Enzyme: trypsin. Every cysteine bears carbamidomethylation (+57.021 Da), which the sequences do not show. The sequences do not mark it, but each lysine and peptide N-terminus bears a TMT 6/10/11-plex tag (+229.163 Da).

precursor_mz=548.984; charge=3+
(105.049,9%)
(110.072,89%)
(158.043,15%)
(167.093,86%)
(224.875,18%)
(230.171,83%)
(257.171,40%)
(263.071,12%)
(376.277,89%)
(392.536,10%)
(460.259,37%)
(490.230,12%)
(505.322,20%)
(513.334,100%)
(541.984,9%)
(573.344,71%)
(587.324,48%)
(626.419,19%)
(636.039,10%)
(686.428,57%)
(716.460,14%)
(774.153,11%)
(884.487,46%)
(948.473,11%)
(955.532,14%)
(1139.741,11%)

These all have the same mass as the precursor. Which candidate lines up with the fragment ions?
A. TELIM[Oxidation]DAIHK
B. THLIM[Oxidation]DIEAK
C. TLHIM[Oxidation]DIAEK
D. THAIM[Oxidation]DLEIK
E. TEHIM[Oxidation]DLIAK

Candidate A: TELIM[Oxidation]DAIHK.

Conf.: near certain
Peak annotations: 376.28 y(1) +K, 513.33 y(2) +H, 257.17 y(2)++, 626.42 y(3) +I, 460.26 b(2) +TE, 573.34 b(3) +L, 686.43 b(4) +I, 884.49 b(6)-CH4SO, 955.53 b(7)-CH4SO, 263.07 M[Oxidation]D internal, 110.07 imm. H, 230.17 cleaved tag